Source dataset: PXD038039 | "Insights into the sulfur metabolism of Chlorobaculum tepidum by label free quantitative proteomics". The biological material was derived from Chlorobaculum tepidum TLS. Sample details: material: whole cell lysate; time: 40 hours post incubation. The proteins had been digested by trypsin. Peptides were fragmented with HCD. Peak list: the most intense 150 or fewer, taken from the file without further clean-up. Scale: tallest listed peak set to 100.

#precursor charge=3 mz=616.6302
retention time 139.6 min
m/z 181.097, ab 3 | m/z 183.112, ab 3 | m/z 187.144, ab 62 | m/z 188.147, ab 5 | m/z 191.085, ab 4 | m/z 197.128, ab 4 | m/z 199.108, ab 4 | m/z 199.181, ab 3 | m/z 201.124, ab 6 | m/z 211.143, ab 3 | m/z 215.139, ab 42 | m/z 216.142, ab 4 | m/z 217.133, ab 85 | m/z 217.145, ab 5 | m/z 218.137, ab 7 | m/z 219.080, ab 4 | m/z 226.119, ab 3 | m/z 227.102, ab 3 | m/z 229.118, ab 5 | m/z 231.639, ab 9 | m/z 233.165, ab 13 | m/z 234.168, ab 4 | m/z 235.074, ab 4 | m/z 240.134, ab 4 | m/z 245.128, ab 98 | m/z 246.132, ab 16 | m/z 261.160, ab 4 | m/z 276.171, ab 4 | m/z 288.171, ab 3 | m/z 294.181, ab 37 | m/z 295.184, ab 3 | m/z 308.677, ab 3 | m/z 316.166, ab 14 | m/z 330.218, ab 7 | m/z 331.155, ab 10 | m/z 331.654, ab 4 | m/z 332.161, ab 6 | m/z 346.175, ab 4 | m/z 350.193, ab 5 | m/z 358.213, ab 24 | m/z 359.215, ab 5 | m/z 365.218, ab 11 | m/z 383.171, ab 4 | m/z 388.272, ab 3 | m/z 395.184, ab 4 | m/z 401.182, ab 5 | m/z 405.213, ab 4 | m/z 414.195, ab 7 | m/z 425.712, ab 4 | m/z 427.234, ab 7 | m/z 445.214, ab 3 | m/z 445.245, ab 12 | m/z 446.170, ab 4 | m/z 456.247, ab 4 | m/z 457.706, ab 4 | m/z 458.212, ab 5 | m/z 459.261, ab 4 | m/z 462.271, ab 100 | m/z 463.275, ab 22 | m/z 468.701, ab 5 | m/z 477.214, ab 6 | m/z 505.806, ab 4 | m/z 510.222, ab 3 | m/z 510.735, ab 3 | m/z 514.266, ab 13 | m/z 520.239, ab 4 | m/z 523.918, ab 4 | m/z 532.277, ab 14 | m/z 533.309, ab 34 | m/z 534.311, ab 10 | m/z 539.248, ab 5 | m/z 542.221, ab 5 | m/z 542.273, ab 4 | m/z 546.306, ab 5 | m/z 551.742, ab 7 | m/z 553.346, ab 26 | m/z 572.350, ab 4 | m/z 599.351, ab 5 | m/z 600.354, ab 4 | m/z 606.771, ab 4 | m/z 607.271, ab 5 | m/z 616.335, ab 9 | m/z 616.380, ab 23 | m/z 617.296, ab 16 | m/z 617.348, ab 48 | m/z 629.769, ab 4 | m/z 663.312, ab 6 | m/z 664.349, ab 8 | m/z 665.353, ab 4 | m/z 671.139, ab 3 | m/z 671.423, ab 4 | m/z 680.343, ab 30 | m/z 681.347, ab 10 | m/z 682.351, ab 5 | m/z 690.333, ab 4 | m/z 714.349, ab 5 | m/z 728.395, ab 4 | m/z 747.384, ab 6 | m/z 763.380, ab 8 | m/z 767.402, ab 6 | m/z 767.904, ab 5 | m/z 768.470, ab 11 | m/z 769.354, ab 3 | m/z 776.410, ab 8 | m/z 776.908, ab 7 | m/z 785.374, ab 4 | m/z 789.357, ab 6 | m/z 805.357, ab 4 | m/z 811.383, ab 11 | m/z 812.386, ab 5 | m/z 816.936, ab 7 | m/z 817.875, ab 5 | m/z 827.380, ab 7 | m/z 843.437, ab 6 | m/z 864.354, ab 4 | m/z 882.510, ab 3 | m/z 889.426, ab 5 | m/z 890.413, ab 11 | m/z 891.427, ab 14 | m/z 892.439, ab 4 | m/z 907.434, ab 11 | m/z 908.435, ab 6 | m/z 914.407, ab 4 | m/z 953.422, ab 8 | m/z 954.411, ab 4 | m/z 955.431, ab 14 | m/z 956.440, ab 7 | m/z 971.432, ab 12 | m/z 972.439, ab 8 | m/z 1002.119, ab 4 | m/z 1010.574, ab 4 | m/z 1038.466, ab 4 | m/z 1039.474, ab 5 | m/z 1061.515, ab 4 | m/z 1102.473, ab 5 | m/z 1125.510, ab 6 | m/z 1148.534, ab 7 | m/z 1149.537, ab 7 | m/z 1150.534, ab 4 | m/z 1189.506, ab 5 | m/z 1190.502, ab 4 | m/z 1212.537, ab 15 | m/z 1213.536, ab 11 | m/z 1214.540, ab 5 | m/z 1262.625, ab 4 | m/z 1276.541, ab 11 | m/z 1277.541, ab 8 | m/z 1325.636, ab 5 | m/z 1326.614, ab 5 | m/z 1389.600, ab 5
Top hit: LTPFISSMGSM(ox)M(ox)APAFK (prob. 0.99)
Modified residues: oxidation on M11 and oxidation on M12
Chemical formula: C82H130N18O24S3
Theoretical neutral mass: 1846.8668 Da
Mass error: +1.1 ppm
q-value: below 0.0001
Source protein: Heat shock protein, Hsp20 family (CT1970, Q8KB28)
Position in protein: 22-38
Protein's organism: Chlorobaculum tepidum
Neutral mass: 1846.869 Da
Order not shown by the fragments: L1-T2, P3-F4, F16-K17
Peak identities:
294.181	y2
365.218	y3
183.112	y3++
462.271	y4
231.639	y4++
533.309	y5
680.343	y6
827.380	y7
414.195	y7++
914.407	y8
457.706	y8++
971.432	y9
1102.473	y10
551.742	y10++
1189.506	y11
1276.541	y12
215.139	b2
459.261	b4
572.350	b5
276.171	y2-H2O
445.245	y4-NH3
663.312	y6-NH3
763.380	y7-CH4SO
425.712	y8-CH4SO++
907.434	y9-CH4SO
953.422	y9-H2O
954.411	y9-NH3
477.214	y9-H2O++
1125.510	y11-CH4SO
1212.537	y12-CH4SO
629.769	y12-H2O++
197.128	b2-H2O
728.395	b7-H2O
187.144	a2
181.097	TP-H2O internal
191.085	SM-CO internal
199.108	TP internal
201.124	IS internal
217.133	PF-CO internal
219.080	SM internal
233.165	FI-CO internal
235.074	SM(ox) internal
240.134	APA internal
245.128	PF internal
261.160	FI internal
316.166	PAF internal
346.175	TPF internal
358.213	PFI internal
532.277	PFISS internal
188.147	a2 M+1
216.142	b2 M+1
218.137	PF-CO internal M+1
234.168	FI-CO internal M+1
246.132	PF internal M+1
295.184	y2 M+1
359.215	PFI internal M+1
463.275	y4 M+1
534.311	y5 M+1
681.347	y6 M+1
682.351	y6 M+2
908.435	y9-CH4SO M+1
972.439	y9 M+1
1190.502	y11 M+1
1213.536	y12-CH4SO M+1
1214.540	y12-CH4SO M+2
1277.541	y12 M+1